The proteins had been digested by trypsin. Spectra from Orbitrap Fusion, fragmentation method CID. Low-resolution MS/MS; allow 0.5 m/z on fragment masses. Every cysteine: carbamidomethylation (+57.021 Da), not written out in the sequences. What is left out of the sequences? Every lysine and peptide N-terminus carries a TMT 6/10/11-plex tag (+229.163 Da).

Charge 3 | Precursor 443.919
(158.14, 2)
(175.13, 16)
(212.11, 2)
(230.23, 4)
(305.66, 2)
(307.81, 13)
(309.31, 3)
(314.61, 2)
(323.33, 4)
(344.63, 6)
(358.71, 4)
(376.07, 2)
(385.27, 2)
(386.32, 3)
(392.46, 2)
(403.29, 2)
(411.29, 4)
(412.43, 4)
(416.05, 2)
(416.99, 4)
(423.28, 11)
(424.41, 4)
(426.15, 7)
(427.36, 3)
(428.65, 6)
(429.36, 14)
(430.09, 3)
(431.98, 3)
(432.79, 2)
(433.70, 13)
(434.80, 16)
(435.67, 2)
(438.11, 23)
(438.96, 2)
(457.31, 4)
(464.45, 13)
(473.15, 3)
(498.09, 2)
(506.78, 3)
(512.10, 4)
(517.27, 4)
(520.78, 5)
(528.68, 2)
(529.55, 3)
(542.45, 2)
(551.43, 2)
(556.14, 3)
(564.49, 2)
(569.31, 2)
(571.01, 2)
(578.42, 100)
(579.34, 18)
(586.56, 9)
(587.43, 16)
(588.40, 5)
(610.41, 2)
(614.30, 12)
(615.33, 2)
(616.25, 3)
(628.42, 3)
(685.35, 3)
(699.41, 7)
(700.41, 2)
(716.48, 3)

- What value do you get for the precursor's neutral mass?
  It is 1328.735 Da, since (m/z − 1.00728) × 3 gives that value.

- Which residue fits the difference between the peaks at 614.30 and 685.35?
  Measured gap 71.05 versus residue mass 71.04: a match to alanine (A).

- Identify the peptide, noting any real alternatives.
  RTASAPNLDR (confidence 99%)

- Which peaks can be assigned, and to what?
  y1	175.13
y3	403.29
y4	517.27
y5	614.30
y5++	307.81
y6	685.35
b1	386.32
b5	716.48
b7++	464.45
b9++	578.42
precursor-H2O+++	438.11
y5 13C	615.33

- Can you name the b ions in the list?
  b1, b5, b7 and b9.